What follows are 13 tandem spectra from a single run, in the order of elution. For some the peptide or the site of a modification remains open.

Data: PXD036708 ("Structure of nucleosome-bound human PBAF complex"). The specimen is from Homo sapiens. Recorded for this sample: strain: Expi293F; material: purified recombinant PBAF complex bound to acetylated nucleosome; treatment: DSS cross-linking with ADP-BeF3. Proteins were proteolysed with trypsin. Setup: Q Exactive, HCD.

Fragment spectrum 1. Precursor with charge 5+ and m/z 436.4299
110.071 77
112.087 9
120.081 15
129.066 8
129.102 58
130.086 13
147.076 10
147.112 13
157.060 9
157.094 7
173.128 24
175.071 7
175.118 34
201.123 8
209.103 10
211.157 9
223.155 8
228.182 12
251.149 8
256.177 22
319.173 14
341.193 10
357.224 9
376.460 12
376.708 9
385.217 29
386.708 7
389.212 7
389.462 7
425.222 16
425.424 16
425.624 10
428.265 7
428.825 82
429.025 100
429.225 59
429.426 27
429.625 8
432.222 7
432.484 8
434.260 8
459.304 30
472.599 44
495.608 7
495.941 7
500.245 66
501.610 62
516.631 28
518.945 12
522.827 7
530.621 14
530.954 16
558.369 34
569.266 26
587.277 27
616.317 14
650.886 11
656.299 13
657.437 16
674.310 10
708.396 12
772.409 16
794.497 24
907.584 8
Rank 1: RVEDSSSN(+0.98)GQAHIHVVGVKR via the M+2 peak
Probability: 90%
Formula: C90H150N32O31
Calculated mass: 2175.1145 Da
Annotation: {"immonium H": 110.071, "immonium R-NH3": 112.087, "b2-NH3(2+)": 120.081, "internal SS-CO": 147.076, "internal SS-H2O": 157.060, "internal SS": 175.071, "y1": 175.118, "internal AH": 209.103, "internal HI-CO": 223.155, "a2": 228.182, "internal HI": 251.149, "b2": 256.177, "a3": 357.224, "b3": 385.217, "y12(3+)": 434.260, "y4": 459.304, "y13(3+)": 472.599, "b4": 500.245, "y14(3+)": 501.610, "y9(2+)": 522.827, "y15(3+)": 530.621, "y15(3+) M+1": 530.954, "y5": 558.369, "b5-H2O": 569.266, "b5": 587.277, "y12(2+)": 650.886, "b6-H2O": 656.299, "y6": 657.437, "b6": 674.310, "y13(2+)": 708.396, "y7": 794.497, "y8": 907.584}

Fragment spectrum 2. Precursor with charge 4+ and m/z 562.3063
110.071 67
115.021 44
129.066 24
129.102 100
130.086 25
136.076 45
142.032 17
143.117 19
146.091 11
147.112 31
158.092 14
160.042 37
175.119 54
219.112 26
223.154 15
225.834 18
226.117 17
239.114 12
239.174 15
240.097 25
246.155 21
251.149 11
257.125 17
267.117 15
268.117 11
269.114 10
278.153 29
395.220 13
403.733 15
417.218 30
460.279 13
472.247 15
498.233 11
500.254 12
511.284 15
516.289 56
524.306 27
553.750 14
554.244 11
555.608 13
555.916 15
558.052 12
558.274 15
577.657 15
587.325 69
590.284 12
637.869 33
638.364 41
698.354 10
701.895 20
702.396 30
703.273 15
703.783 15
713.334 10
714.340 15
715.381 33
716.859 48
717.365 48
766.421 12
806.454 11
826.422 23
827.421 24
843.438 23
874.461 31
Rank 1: KRPAPQQIQQ(+0.98)VQQQAVQNR
Probability: 45%
Could also be: KRPAPQQIQQVQ(+0.98)QQAVQNR (45%)
Annotation (first sequence): {"y1-NH3": 158.092, "y1": 175.119, "b7-NH3(2+)": 395.220, "b7(2+)": 403.733, "y3": 417.218, "b8(2+)": 460.279, "b13(3+)": 511.284, "y4": 516.289, "b9(2+)": 524.306, "precursor-NH3(4+)": 558.052, "b15(3+)": 577.657, "y5": 587.325, "b11(2+)": 638.364, "y6-NH3": 698.354, "b12(2+)": 702.396, "y6": 715.381, "b13(2+)": 766.421, "b7": 806.454, "y7-NH3": 826.422, "y7-NH3 M+1": 827.421, "y7": 843.438}

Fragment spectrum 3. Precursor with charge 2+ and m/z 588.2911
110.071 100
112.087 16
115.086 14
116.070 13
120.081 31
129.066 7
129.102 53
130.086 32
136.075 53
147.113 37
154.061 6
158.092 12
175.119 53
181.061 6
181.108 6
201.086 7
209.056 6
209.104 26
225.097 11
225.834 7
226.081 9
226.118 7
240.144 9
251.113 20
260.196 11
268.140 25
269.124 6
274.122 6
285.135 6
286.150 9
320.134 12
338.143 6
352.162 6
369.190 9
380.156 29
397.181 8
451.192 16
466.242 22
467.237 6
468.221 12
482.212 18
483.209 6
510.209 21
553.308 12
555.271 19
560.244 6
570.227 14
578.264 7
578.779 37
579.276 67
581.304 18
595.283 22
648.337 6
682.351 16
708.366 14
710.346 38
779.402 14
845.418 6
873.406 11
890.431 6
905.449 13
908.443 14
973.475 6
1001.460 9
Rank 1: (-18.01)-EREALEYQR
Probability: 55%
Annotation: {"immonium R-NH3": 112.087, "immonium Y": 136.075, "y1-NH3": 158.092, "y1": 175.119, "a2": 240.144, "b2-NH3": 251.113, "b2": 268.140, "y2-NH3": 286.150, "a3": 369.190, "b3-NH3": 380.156, "b3": 397.181, "b4-NH3": 451.192, "y3": 466.242, "b4": 468.221, "a5": 553.308, "b5": 581.304, "y4": 595.283, "a6": 682.351, "y5": 708.366, "b6": 710.346, "y6": 779.402, "a7": 845.418, "b7": 873.406, "y7-H2O": 890.431, "y7": 908.443, "a8": 973.475, "b8": 1001.460}

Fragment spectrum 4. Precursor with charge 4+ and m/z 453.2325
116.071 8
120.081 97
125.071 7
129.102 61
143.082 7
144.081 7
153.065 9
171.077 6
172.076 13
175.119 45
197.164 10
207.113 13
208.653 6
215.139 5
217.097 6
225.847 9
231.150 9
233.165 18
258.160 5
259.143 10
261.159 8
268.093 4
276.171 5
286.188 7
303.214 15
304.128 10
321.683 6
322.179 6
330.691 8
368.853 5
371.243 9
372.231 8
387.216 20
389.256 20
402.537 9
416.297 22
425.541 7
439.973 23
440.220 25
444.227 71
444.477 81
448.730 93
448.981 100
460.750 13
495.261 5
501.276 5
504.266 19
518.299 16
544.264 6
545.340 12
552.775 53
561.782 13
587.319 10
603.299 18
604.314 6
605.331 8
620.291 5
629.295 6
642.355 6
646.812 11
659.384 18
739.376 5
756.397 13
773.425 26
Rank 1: KFLESTD(-18.01)SFNNELKR
Probability: 40%
Could also be: KFLEST(-18.01)DSFNNELKR (30%); KFLESTDS(-18.01)FNNELKR (15%)
Annotation (first sequence): {"immonium F": 120.081, "y1": 175.119, "y3(2+)": 208.653, "internal FL-CO": 233.165, "b2-H2O": 258.160, "b2-NH3": 259.143, "internal FL": 261.159, "b2": 276.171, "y2-NH3": 286.188, "y2": 303.214, "y5-NH3(2+)": 321.683, "y9(3+)": 368.853, "b3-H2O": 371.243, "b3-NH3": 372.231, "y6(2+)": 387.216, "b3": 389.256, "y10(3+)": 402.537, "y3": 416.297, "precursor-H2O(4+)": 448.730, "precursor-NH3(4+)": 448.981, "y7(2+)": 460.750, "y8-H2O(2+)": 495.261, "b4-NH3": 501.276, "y8(2+)": 504.266, "b4": 518.299, "y9-NH3(2+)": 544.264, "y4": 545.340, "y9(2+)": 552.775, "b5-H2O": 587.319, "y10(2+)": 603.299, "b5": 605.331, "y5-NH3": 642.355, "y11(2+)": 646.812, "y5": 659.384, "y6-NH3": 756.397, "y6": 773.425}

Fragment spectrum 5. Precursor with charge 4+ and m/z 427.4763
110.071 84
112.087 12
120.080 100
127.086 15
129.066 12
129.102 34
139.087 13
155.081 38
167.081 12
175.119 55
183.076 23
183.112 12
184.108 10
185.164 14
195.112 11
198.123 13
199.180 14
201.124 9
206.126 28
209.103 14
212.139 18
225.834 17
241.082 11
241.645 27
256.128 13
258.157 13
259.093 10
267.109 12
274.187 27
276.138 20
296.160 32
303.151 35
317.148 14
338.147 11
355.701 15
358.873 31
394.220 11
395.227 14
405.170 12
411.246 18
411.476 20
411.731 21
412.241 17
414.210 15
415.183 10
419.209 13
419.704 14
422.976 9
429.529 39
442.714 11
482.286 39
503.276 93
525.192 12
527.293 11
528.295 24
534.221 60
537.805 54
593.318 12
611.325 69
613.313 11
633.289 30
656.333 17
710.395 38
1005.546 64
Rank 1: M(+15.99)KEEVPT(-18.01)ALVEAHVR
Probability: 85%
Formula: C74H123N21O23S
Calculated mass: 1705.8821 Da
Precursor error: -3.5 ppm
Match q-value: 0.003
Annotation: {"immonium H": 110.071, "immonium R-NH3": 112.087, "internal T(-18.01)A-CO": 127.086, "internal T(-18.01)A": 155.081, "y1": 175.119, "y3(2+)": 206.126, "internal AH": 209.103, "b2-CH4SO": 212.139, "internal EE-H2O": 241.082, "y4(2+)": 241.645, "internal EE": 259.093, "y2": 274.187, "b2": 276.138, "b5(2+)": 317.148, "internal EAH": 338.147, "y6(2+)": 355.701, "y10(3+)": 358.873, "y3-NH3": 394.220, "y3": 411.246, "precursor-CH4SO(4+)": 411.476, "y7(2+)": 412.241, "precursor-H2O(4+)": 422.976, "b8(2+)": 442.714, "y4": 482.286, "b4": 534.221, "y10(2+)": 537.805, "y5-H2O": 593.318, "y5": 611.325, "b11(2+)": 613.313, "b5": 633.289, "y6": 710.395}

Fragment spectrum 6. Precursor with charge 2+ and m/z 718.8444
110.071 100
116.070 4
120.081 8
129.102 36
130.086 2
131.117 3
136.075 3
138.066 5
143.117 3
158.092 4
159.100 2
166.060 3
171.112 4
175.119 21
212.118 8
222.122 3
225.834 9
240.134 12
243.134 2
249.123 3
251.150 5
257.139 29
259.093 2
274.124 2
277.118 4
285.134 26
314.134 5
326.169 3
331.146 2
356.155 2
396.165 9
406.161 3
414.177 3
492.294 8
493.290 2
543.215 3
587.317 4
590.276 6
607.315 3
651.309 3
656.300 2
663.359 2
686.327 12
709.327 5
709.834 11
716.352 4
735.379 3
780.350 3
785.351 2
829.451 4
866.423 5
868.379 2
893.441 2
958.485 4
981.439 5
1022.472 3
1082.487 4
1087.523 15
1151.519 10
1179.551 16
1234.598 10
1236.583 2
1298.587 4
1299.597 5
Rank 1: EKPTDMQN(+0.98)FGLR
Probability: 95%
Formula: C61H97N17O21S
Calculated mass: 1435.6766 Da
Precursor error: -1.6 ppm
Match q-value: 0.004
Annotation: {"immonium F": 120.081, "y1-NH3": 158.092, "y1": 175.119, "b2-H2O": 240.134, "internal PTD": 314.134, "y4": 492.294, "y10(2+)": 590.276, "y5": 607.315, "precursor-H2O(2+)": 709.834, "y6": 735.379, "y7": 866.423, "y8": 981.439, "y9": 1082.487, "y10": 1179.551}

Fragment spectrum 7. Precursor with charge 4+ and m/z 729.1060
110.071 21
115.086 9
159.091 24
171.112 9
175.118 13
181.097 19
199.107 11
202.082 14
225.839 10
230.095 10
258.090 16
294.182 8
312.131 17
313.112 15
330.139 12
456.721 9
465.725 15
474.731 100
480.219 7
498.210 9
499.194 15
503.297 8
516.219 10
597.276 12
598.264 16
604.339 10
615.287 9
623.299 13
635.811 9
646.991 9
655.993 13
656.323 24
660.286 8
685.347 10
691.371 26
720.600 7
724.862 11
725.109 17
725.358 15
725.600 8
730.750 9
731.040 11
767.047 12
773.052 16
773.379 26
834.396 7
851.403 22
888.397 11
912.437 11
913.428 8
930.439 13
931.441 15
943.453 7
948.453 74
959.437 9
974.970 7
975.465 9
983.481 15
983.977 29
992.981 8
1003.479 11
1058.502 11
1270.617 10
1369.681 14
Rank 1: NSQWVPT(-18.01)LPNSSHHLDAVPC(+57.02)STTINR
Probability: 30%
Annotation: {"immonium H": 110.071, "immonium W": 159.091, "internal AV": 171.112, "y1": 175.118, "internal PT(-18.01)": 181.097, "b2": 202.082, "internal PC(+57.02)-CO": 230.095, "internal PC(+57.02)": 258.090, "internal PT(-18.01)L": 294.182, "b3-H2O": 312.131, "b3-NH3": 313.112, "b3": 330.139, "y8-H2O(2+)": 465.725, "y8(2+)": 474.731, "b4-H2O": 498.210, "b4-NH3": 499.194, "y4": 503.297, "b4": 516.219, "b5-H2O": 597.276, "b5-NH3": 598.264, "y5": 604.339, "b5": 615.287, "b18(3+)": 655.993, "b18(3+) M+1": 656.323, "internal PNSSHH": 660.286, "y6": 691.371, "y21(3+)": 767.047, "y7": 851.403, "y8-H2O": 930.439, "y8-H2O M+1": 931.441, "y8": 948.453, "b18-NH3(2+)": 974.970, "b18-NH3(2+) M+1": 975.465, "b18(2+)": 983.481, "b18(2+) M+1": 983.977, "y18(2+)": 1003.479}

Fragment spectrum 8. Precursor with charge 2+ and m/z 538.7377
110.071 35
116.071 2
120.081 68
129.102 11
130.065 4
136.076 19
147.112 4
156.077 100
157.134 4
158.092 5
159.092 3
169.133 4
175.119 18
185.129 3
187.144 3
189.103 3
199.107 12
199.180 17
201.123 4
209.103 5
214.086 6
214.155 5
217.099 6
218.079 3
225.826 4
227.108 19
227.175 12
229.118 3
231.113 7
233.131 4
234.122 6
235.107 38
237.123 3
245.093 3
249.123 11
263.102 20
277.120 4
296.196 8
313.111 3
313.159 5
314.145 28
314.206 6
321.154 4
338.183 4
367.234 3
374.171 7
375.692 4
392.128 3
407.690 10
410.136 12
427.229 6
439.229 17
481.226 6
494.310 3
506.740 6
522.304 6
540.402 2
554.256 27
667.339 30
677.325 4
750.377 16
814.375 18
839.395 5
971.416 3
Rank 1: N(+0.98)FM(+15.99)IDTYR
Probability: 99%
Formula: C47H69N11O16S
Calculated mass: 1075.4644 Da
Precursor error: -3.3 ppm
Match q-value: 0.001
Annotation: {"immonium F": 120.081, "immonium Y": 136.076, "y1-NH3": 158.092, "y1": 175.119, "internal ID-CO": 201.123, "internal ID": 229.118, "a2": 235.107, "b2-H2O": 245.093, "b2": 263.102, "y2-NH3": 321.154, "y2": 338.183, "y6-CH4SO(2+)": 375.692, "b3-H2O": 392.128, "y6(2+)": 407.690, "b3": 410.136, "y3": 439.229, "y7(2+)": 481.226, "precursor-CH4SO(2+)": 506.740, "y4": 554.256, "y5": 667.339, "y6-CH4SO": 750.377, "y6": 814.375}

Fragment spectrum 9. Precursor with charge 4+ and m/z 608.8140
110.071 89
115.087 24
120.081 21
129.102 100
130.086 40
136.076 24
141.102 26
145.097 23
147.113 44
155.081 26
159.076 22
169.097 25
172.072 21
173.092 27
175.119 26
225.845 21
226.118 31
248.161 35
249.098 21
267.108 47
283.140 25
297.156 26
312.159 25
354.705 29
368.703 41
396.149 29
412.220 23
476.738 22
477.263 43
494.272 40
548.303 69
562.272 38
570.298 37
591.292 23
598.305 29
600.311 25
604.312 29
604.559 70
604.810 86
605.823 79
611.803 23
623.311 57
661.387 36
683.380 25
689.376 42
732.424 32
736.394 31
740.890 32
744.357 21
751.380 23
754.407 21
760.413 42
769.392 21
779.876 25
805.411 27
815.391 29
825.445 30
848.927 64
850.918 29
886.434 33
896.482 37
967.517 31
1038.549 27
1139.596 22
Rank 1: none found

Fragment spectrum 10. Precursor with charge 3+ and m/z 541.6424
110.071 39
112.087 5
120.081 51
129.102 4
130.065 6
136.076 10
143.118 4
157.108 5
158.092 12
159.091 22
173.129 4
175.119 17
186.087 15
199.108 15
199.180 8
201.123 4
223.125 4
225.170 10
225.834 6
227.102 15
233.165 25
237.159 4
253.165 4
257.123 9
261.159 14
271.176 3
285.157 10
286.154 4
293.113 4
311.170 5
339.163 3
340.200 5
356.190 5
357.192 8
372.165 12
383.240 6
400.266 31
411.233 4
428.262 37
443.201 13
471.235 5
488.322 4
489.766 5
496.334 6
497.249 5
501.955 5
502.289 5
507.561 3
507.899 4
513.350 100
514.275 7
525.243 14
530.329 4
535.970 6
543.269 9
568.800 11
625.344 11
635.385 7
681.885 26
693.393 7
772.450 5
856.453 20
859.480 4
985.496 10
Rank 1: FLLLSAHS(-18.01)HFISLR
Probability: 50%
Could also be: FLLLS(-18.01)AHSHFISLR (25%)
Annotation (first sequence): {"immonium H": 110.071, "immonium R-NH3": 112.087, "immonium F": 120.081, "y1-H2O": 157.108, "y1-NH3": 158.092, "y1": 175.119, "a2": 233.165, "b2": 261.159, "y2-NH3": 271.176, "y4": 488.322, "y8(2+)": 489.766, "precursor-NH3(3+)": 535.970, "y10(2+)": 568.800, "y11(2+)": 625.344, "y5": 635.385, "y12(2+)": 681.885, "y6": 772.450}

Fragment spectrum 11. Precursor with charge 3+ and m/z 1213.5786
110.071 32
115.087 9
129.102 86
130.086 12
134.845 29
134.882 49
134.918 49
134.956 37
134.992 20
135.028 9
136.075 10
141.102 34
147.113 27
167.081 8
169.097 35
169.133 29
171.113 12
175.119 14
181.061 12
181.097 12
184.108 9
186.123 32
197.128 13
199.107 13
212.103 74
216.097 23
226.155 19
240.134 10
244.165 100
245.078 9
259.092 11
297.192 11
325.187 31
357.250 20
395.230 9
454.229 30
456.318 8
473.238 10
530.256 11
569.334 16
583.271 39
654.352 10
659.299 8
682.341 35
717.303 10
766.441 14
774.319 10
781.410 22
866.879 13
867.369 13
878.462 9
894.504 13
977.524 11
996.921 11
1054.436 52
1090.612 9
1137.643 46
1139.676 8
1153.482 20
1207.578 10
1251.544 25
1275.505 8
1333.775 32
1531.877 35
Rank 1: SQK(+57.02)EEDEQEDLTKDMEDPTPVPNIEEVVLPK
Probability: 30%
Could also be: SQKE(+57.02)EDEQEDLTKDMEDPTPVPNIEEVVLPK (5%)
Annotation (first sequence): {"y1-H2O": 129.102, "y1-NH3": 130.086, "y1": 147.113, "b2": 216.097, "y2-H2O": 226.155, "y2": 244.165, "internal PNI": 325.187, "y3": 357.250, "internal PTPV": 395.230, "internal PNIE": 454.229, "y4": 456.318, "b4": 530.256, "y10(2+)": 569.334, "internal PNIEE": 583.271, "b5": 659.299, "internal PNIEEV": 682.341, "y14(2+)": 766.441, "b6": 774.319, "b14(2+)": 866.879, "b16(2+)": 996.921, "b17(2+)": 1054.436, "y10": 1137.643, "b19(2+)": 1153.482, "precursor-H2O(3+)": 1207.578, "b21(2+)": 1251.544, "b10": 1275.505, "y12": 1333.775, "y14": 1531.877}

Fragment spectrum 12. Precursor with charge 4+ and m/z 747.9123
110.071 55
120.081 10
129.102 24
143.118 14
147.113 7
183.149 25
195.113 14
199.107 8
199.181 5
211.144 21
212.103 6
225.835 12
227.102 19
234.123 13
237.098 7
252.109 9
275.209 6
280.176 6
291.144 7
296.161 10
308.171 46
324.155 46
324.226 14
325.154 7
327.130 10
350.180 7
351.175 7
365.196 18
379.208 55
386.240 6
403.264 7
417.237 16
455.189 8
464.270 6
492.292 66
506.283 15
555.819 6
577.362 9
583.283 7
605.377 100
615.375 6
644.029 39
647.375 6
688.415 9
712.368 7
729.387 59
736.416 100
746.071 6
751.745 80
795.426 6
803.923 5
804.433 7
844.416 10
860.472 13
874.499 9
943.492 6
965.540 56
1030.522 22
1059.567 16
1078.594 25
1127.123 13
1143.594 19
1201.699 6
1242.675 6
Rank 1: (+57.02)-LHALLMPPEPIIINHVISVDPNDQKK
Probability: 50%
Could also be: LH(+57.02)ALLMPPEPIIINHVISVDPNDQKK (20%)
Annotation (first sequence): {"immonium H": 110.071, "y1-H2O": 129.102, "a1": 143.118, "y1": 147.113, "internal PI-CO": 183.149, "internal PP": 195.113, "internal PE-CO": 199.107, "internal PI": 211.144, "internal PN": 212.103, "internal PE": 227.102, "internal NH": 252.109, "y2": 275.209, "a2": 280.176, "b2": 308.171, "internal PPE": 324.155, "internal PII": 324.226, "internal DPN": 327.130, "internal NHV": 351.175, "y6(2+)": 365.196, "b3": 379.208, "y3-NH3": 386.240, "y3": 403.264, "b7(2+)": 417.237, "internal PNDQ": 455.189, "b4": 492.292, "internal PNDQK": 583.283, "b5": 605.377, "y17(3+)": 644.029, "internal PPEPII": 647.375, "internal PIIINH": 688.415, "y6-NH3": 712.368, "y6": 729.387, "b6": 736.416, "y20(3+)": 751.745, "y21(3+)": 795.426, "y14(2+)": 803.923, "y7": 844.416, "y15(2+)": 860.472, "y8": 943.492, "y17(2+)": 965.540, "y9": 1030.522, "b9": 1059.567, "y19(2+)": 1078.594, "y20(2+)": 1127.123, "y10": 1143.594, "y11": 1242.675}

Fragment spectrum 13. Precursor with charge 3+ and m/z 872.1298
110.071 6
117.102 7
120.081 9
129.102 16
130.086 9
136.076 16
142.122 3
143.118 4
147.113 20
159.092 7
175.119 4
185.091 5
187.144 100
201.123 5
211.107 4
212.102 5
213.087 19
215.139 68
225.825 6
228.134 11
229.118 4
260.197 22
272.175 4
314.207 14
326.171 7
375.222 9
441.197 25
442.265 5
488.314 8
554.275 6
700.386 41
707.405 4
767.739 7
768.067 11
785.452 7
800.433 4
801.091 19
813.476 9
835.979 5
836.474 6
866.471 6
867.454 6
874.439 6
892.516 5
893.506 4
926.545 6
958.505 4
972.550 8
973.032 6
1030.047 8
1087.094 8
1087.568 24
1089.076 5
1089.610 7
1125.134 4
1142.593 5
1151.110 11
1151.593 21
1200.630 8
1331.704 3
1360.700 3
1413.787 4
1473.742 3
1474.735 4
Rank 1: TLVQNN(+0.98)C(+57.02)LTRPNIYLIPDIDLK
Probability: 95%
Formula: C116H192N30O36S
Calculated mass: 2613.3836 Da
Precursor error: -6.1 ppm
Annotation: {"y1-H2O": 129.102, "y1-NH3": 130.086, "immonium Y": 136.076, "y1": 147.113, "internal PD-CO": 185.091, "a2": 187.144, "internal DI-CO": 201.123, "internal PN": 212.102, "internal PD": 213.087, "b2": 215.139, "internal VQ": 228.134, "internal DI": 229.118, "y2": 260.197, "b3": 314.207, "internal IPD": 326.171, "y3": 375.222, "internal PDID": 441.197, "b4": 442.265, "y4": 488.314, "y6": 700.386, "y12(2+)": 707.405, "y13(2+)": 785.452, "y7": 813.476, "y14(2+)": 835.979, "y14(2+) M+1": 836.474, "precursor-NH3(3+)": 866.471, "y15(2+)": 892.516, "y8": 926.545, "y17(2+)": 1030.047, "y9": 1089.610, "y19-NH3(2+)": 1142.593, "y19(2+)": 1151.110, "y20(2+)": 1200.630, "y12": 1413.787}